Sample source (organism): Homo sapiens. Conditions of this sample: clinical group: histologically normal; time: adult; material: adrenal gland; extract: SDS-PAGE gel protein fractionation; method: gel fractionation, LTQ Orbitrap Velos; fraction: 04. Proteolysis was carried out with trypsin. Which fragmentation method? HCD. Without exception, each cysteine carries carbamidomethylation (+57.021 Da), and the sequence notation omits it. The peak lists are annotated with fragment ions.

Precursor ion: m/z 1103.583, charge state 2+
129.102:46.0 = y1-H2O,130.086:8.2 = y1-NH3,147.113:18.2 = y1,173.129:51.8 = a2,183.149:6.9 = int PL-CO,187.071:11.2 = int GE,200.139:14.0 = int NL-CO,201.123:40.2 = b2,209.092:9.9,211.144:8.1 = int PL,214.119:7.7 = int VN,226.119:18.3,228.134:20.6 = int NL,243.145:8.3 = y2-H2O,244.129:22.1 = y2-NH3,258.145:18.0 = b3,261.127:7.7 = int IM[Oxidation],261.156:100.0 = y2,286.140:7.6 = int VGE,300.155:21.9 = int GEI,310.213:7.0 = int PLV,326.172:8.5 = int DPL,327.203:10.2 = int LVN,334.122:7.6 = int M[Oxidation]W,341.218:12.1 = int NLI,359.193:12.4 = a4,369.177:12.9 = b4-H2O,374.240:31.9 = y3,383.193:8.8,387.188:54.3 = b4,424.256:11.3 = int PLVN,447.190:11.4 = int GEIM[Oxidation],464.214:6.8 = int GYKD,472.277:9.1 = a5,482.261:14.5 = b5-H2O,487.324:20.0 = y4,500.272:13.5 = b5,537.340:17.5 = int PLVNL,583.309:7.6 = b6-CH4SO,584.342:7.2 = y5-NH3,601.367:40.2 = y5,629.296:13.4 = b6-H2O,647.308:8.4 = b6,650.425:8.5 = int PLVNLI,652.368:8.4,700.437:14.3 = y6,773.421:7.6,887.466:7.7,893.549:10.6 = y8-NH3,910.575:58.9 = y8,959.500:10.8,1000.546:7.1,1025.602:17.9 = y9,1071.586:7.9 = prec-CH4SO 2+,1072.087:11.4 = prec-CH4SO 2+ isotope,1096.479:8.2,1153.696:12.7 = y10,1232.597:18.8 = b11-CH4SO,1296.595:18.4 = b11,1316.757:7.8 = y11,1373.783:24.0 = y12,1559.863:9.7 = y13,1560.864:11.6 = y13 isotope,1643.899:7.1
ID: TVGEIM[Oxidation]WGYKDPLVNLINK (very strong, 99%)
Cleavages seen: 16 of 18
Protein's organism: Homo sapiens